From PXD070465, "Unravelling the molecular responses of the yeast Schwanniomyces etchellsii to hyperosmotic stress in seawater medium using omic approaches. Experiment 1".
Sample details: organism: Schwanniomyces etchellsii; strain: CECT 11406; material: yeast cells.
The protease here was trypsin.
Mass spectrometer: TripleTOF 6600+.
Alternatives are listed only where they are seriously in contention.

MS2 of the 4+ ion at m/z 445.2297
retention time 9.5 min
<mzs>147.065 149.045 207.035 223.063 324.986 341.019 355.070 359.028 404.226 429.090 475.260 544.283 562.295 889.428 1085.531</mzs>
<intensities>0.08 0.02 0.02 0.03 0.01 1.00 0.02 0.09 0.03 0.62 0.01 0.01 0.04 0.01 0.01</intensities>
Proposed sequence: KYVHC(cam)LNSTLSATQR
Chance of being right: 60%
Precursor neutral mass: 1776.890 Da
Peak labels: 562.295 is y5; 404.226 is y3; 475.260 is y4; 1085.531 is b9-H2O; 544.283 is y5-H2O